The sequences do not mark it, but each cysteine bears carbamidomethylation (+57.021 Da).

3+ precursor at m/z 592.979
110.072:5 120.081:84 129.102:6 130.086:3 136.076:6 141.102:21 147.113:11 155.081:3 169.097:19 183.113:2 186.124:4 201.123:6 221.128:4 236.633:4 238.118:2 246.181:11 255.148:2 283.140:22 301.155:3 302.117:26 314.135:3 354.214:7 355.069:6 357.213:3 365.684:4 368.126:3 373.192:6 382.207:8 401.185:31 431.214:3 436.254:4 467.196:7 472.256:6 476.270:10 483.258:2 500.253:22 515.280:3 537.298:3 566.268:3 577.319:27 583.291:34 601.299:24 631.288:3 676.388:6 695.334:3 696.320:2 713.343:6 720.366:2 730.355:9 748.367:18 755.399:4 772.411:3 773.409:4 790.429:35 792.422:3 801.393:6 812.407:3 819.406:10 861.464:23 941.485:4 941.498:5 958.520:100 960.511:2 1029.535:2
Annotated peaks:
- y1, 147.113
- y2, 246.181
- y4, 476.270
- y5, 577.319
- y6, 676.388
- y7, 790.429
- y8, 861.464
- y9, 958.520
- y10(2+), 515.280
- b2, 155.081
- b3, 302.117
- b4, 401.185
- b5, 500.253
- b6, 601.299
- b7, 748.367
- b8, 819.406
- y1-H2O, 129.102
- y1-NH3, 130.086
- y3-H2O, 357.213
- y7-H2O, 772.411
- y7-NH3, 773.409
- y9-NH3, 941.498
- b3-CH4SO, 238.118
- b5-CH4SO, 436.254
- b6-H2O, 583.291
- b7-H2O, 730.355
- b8-H2O, 801.393
- a4, 373.192
- a5, 472.256
- internal AP-CO, 141.102
- internal AP, 169.097
- internal VT-H2O, 183.113
- internal VT, 201.123
- internal PAN, 283.140
- internal PANV, 382.207
- internal VTTE, 431.214
- internal PANVT, 483.258
- immonium F, 120.081
Sequence: PGM(+15.99)VVTFAPANVTTEVK [0.50]; P(+15.99)GMVVTFAPANVTTEVK [0.45]
The doubt is over which residue is modified.
Protein: Elongation factor 1-alpha (eef1a, Q92005); Location: 274-290; Protein's organism: Danio rerio; Measured neutral mass: 1775.915 Da

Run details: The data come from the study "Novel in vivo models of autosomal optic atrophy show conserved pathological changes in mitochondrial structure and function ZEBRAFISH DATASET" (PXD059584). The specimen is from Danio rerio. Recorded for this sample: material: larval heads. Digestion enzyme: trypsin. Spectra from Q Exactive. Processing: isotope clusters collapsed and converted to charge 1; other peaks left as measured.